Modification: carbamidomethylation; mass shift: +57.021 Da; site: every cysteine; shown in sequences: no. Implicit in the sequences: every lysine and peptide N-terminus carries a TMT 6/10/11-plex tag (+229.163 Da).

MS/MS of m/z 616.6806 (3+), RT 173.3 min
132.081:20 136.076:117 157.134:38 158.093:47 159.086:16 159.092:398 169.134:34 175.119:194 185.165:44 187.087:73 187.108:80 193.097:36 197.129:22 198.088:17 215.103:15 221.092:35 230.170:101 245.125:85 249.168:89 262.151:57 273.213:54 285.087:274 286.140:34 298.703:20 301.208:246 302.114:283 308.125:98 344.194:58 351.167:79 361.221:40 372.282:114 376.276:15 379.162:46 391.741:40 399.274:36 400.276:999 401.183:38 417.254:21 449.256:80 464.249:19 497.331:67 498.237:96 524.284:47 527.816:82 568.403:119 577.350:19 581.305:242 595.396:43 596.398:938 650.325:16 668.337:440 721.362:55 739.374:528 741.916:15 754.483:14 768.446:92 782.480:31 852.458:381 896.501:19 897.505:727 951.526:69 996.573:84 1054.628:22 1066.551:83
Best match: AVPVWDVLASGYVSR (0.99)
Elemental formula: C83[13C]4H135N20[15N]O23; Precursor error: +3.0 ppm; Organism: Homo sapiens; Neutral mass: 1847.020 Da; Order not shown by the fragments: none
Marked peaks:
132.081 20 n/a
136.076 117 Imm-Y
157.134 38 n/a
158.093 47 y1-NH3
159.086 16 n/a
159.092 398 Imm-W
169.134 34 int(VP-CO)
175.119 194 y1
185.165 44 n/a
187.087 73 n/a
187.108 80 int(VS)
193.097 36 int(GY-CO)
197.129 22 int(VP)
198.088 17 n/a
215.103 15 int(DV)
221.092 35 int(GY)
230.170 101 intact tag
245.125 85 y2-NH3
249.168 89 n/a
262.151 57 y2
273.213 54 a1
285.087 274 n/a
286.140 34 n/a
298.703 20 n/a
301.208 246 b1
302.114 283 int(WD)
308.125 98 int(SGY)
344.194 58 y3-NH3
351.167 79 n/a
361.221 40 y3
372.282 114 a2
376.276 15 n/a
379.162 46 int(ASGY)
391.741 40 n/a
399.274 36 n/a
400.276 999 b2
401.183 38 int(VWD)
417.254 21 n/a
449.256 80 n/a
464.249 19 n/a
497.331 67 b3
498.237 96 int(PVWD)
524.284 47 y4
527.816 82 n/a
568.403 119 a4
577.350 19 n/a
581.305 242 y5
595.396 43 n/a
596.398 938 b4
650.325 16 y6-H2O
668.337 440 y6
721.362 55 y7-H2O
739.374 528 y7
741.916 15 n/a
754.483 14 a5
768.446 92 n/a
782.480 31 b5
852.458 381 y8
896.501 19 n/a
897.505 727 b6
951.526 69 y9
996.573 84 b7
1054.628 22 n/a
1066.551 83 y10

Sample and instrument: Species: Homo sapiens. The sample: material: lung tissue; clinical group: never-smoker lung adenocarcinoma without EGFR or ALK alteration; extract: tryptic peptides, high-pH reversed-phase fraction, global proteome; fraction: 22. Enzymatic digestion was performed using trypsin. Instrument = Q Exactive; fragmentation = HCD.